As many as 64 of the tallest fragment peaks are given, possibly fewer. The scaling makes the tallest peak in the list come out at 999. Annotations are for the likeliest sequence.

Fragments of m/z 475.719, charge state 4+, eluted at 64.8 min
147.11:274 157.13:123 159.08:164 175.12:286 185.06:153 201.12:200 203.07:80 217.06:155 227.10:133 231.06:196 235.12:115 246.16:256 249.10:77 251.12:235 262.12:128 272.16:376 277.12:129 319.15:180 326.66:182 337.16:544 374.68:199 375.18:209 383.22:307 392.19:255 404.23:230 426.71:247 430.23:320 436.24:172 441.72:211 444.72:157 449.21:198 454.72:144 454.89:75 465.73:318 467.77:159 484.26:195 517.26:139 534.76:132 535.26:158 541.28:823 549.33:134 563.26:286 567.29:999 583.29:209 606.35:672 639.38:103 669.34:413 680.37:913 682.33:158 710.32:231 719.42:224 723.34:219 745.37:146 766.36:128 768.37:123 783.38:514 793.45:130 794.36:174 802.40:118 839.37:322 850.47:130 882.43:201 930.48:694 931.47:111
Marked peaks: 175.12 (y1 +R), 246.16 (y2 +A), 383.22 (y3 +H), 484.26 (y4 +T), 541.28 (y5 +G), 669.34 (y6 +Q), 783.38 (y7 +N), 392.19 (y7 2+), 465.73 (y8 2+ +F), 337.16 (b3 +AQH), 563.26 (b5 +PE), 710.32 (b6 +F), 839.37 (b7 +E), 326.66 (y6-NH3 2+), 766.36 (y7-NH3), 319.15 (b3-H2O), 535.26 (a5), 682.33 (a6)
Ranked matches:
1) AQHPEFEMFNQGTHAR - confident
Formula: C82H118N26O25S; Theoretical neutral mass: 1898.8482 Da; Explained intensity: 35%; Neutral mass: 1898.847 Da; Stretches of unproven order: A1-H3, P4-E5

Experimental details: Conditions of this sample: organism: Bdellovibrio bacteriovorus; material: cells; extract: whole cell extract; method: Q Exactive, HCD, 120 min gradient. Proteins were proteolysed with trypsin. Fragmentation method: HCD.